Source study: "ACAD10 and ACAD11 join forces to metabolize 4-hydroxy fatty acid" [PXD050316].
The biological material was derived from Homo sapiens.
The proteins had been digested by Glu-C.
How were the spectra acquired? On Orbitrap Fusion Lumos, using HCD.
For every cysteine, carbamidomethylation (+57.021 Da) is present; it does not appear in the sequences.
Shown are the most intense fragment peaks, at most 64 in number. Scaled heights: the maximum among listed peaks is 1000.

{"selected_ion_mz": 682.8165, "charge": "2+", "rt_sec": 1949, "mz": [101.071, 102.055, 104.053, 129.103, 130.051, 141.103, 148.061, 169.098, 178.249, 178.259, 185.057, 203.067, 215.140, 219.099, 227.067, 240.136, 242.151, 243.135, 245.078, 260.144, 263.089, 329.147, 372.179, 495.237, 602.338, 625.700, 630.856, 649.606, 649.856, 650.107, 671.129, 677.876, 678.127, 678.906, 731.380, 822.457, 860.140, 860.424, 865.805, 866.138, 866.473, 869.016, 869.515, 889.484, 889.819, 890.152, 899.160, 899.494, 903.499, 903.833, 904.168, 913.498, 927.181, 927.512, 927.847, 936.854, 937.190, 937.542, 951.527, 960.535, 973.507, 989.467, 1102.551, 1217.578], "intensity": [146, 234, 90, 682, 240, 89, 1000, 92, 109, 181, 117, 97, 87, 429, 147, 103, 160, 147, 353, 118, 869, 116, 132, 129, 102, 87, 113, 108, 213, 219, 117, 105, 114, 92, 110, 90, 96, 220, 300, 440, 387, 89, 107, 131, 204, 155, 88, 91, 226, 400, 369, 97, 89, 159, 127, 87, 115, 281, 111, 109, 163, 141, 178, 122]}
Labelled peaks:
148.06 → y1
263.09 → y2
260.14 → b2
602.34 → b5
731.38 → b6
860.42 → b7
973.51 → b8
1102.55 → b9
1217.58 → b10
130.05 → y1-H2O
245.08 → y2-H2O
372.18 → LEE internal
101.07 → imm(Q)
102.06 → imm(E)
104.05 → imm(M)
Interpretation: MKTQLEELEDE
Confidence: almost certain, 99%
Other contenders: none
Mods: none | Monoisotopic mass: 1363.6177 Da | Matched intensity: 33% | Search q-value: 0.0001 | Precursor neutral mass: 1363.618 Da